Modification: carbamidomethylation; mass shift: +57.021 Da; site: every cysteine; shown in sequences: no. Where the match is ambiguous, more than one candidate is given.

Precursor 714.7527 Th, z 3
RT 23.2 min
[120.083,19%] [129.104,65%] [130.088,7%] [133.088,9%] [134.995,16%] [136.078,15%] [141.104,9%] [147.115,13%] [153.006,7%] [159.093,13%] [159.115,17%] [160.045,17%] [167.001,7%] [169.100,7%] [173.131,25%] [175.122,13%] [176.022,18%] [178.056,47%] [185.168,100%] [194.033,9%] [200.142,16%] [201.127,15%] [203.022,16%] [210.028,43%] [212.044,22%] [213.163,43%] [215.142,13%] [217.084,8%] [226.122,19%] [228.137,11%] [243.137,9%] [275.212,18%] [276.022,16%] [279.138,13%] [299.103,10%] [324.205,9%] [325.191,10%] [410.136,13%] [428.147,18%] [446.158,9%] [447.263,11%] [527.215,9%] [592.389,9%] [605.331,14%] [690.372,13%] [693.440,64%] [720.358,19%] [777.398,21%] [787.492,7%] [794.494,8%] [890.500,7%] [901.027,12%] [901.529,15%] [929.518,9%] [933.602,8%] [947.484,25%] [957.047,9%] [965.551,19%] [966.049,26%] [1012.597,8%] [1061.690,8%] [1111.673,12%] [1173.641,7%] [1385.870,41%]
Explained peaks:
mz,ion
147.115,y1
275.212,y2
592.389,y5
1061.690,y9
1385.870,y12
693.440,y12^2+
901.027,y16^2+
965.551,y17^2+
213.163,b2
605.331,b11^2+
129.104,y1-H2O
130.088,y1-NH3
185.168,a2
325.191,internal VPQ
446.158,internal EDNS
120.083,imm(F)
901.529,y16^2+ 13C
966.049,y17^2+ 13C
Peptide: VLEDNSVPQVKDIIFAVKK, highly likely
Formula: C98H164N24O29 | Monoisotopic mass: 2141.2096 Da | Error: +12.4 ppm | Bond coverage: 8 of 18 | From protein: Pyruvate dehydrogenase E1 component subunit beta, mitochondrial (Pdhb, Q9D051) | Neutral mass: 2141.236 Da

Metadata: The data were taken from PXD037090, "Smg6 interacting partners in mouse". The sample analysed here came from Mus musculus. Sample details: material: testis lysate; treatment: immunoprecipitation with anti-SMG7. Protein digestion was performed with trypsin. The instrument was LTQ Orbitrap Elite, and the fragmentation method was HCD.